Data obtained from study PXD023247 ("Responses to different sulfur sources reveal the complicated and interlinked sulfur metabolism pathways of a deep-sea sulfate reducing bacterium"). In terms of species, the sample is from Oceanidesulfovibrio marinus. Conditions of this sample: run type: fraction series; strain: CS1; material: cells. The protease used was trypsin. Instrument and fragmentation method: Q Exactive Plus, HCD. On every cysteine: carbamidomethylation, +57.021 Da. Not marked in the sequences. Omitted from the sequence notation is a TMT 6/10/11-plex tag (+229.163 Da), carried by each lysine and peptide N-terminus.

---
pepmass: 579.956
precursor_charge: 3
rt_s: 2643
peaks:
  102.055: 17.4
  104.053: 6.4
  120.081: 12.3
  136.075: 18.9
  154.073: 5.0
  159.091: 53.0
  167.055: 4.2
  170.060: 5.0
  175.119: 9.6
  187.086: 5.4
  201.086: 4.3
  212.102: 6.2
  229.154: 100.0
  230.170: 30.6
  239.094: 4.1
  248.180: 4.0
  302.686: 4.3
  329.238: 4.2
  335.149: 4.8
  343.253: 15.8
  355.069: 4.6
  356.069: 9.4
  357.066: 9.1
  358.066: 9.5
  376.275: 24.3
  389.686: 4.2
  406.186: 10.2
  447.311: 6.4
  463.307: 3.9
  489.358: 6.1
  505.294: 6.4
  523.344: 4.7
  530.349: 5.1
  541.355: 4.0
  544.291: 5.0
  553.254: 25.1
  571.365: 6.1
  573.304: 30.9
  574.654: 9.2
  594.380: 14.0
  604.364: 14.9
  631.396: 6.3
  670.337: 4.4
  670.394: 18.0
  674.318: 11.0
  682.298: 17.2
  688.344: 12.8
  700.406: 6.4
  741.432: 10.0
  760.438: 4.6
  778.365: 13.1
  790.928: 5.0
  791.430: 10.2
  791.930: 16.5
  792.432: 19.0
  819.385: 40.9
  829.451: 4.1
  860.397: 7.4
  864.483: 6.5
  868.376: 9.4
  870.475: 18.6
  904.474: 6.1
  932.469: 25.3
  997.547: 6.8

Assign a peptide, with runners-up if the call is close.
1) LPTEAEWEFACR (prob. 99%)

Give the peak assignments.
159.091 is immonium W | 230.170 is whole tag | 553.254 is y4+ | 870.475 is b6+ | 670.394 is b4+ | 102.055 is immonium E | 682.298 is y5+ | 343.253 is b1+ | 120.081 is immonium F | 406.186 is y3+ | 741.432 is b5+ | 175.119 is y1+ | 868.376 is y6+ | 335.149 is y2+ | 523.344 is b3-H2O+ | 541.355 is b3+

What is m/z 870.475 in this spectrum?
At m/z 870.475: b6+, corresponding to the first 6 residues (LPTEAE), charge 1+.

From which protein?
Formylglycine-generating enzyme family protein (DQK91_00645, A0A6P1ZPN7), residues 171 to 182.